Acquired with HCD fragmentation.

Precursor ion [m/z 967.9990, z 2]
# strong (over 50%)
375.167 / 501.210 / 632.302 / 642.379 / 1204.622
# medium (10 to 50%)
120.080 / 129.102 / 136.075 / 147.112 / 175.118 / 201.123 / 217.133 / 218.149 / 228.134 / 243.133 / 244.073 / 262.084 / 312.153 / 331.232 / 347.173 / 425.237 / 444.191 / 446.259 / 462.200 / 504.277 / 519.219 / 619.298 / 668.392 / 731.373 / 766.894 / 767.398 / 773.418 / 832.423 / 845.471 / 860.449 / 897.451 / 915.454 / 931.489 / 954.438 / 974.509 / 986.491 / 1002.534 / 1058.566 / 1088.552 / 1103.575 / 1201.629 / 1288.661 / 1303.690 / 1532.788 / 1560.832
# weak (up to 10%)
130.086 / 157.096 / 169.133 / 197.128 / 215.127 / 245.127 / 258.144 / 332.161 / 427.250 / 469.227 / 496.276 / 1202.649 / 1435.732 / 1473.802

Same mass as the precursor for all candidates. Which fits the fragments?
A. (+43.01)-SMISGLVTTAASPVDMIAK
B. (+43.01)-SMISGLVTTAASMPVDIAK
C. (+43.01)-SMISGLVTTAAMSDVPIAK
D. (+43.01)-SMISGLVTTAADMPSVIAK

Best fit: B
Matching the b and y ions to the spectrum gives 19 for A, 21 for B, 19 for C and 18 for D.

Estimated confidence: 99%
Annotated peaks:
ion	m/z
y1	147.112
y2	218.149
y3	331.232
y4	446.259
y6	642.379
y7	773.418
y8	860.449
y9	931.489
y10	1002.534
y11	1103.575
y12	1204.622
y13	1303.690
y15	1473.802
y16	1560.832
b2	262.084
b3	375.167
b4	462.200
b5	519.219
b6	632.302
b7	731.373
b8	832.423
y1-H2O	129.102
y1-NH3	130.086
y2-NH3	201.123
b2-H2O	244.073
b4-H2O	444.191
b5-H2O	501.210
b9-H2O	915.454
b10-H2O	986.491
a3	347.173
int PV-CO	169.133
int PV	197.128
int ISG	258.144
int PVD	312.153
int MIS	332.161
int PVDI	425.237
int PVDIA	496.276